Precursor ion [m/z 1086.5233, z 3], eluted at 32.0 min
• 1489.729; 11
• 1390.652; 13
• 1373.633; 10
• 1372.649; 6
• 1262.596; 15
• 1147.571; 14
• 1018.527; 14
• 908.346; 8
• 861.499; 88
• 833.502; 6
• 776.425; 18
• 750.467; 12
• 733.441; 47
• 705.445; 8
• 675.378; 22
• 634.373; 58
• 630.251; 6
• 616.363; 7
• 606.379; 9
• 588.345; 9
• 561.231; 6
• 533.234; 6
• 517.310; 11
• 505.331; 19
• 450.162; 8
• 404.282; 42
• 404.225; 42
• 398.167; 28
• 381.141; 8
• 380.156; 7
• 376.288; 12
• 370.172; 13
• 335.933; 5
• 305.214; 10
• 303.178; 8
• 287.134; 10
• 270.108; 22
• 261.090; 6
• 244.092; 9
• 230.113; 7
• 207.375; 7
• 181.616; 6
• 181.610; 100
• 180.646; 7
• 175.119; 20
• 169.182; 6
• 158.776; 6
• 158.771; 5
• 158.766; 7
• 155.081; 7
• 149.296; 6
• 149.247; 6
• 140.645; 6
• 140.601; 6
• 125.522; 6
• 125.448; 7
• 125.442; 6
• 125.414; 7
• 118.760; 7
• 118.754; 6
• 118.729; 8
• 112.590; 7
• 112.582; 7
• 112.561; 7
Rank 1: [+304.2071]-VTEVQPGDQYSMEVQDENQTSAITQR (confident)
Modified residues: a TMTpro tag on the N-terminus | Monoisotopic mass: 3256.5479 Da | Precursor error: +0.1 ppm | Share of listed intensity explained: 65% | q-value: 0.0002 | Source protein: Protein TANC2 (TANC2, Q9HCD6) | Protein positions: 102-127
Ions assigned: 155.081 -> int. PG, 175.119 -> y1, 230.113 -> int. QT, 244.092 -> int. DQ, 261.090 -> int. ME, 270.108 -> int. PGD, 303.178 -> y2, 305.214 -> intact tag, 376.288 -> a1, 398.167 -> int. QPGD, 404.225 -> y3, 404.282 -> b1, 505.331 -> b2, 517.310 -> y4, 561.231 -> int. PGDQY, 588.345 -> y5, 606.379 -> a3, 616.363 -> b3-H2O, 634.373 -> b3, 675.378 -> y6, 705.445 -> a4, 733.441 -> b4, 776.425 -> y7, 833.502 -> a5, 861.499 -> b5, 1018.527 -> y9, 1147.571 -> y10, 1262.596 -> y11, 1372.649 -> y12-H2O, 1373.633 -> y12-NH3, 1390.652 -> y12, 1489.729 -> y13

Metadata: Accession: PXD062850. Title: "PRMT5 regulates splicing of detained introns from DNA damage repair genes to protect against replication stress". Sample: Homo sapiens. The sample: material: Merkel cell carcinoma cells. Proteolytic enzyme: trypsin. The measurements used Orbitrap Eclipse as the mass spectrometer and HCD for fragmentation.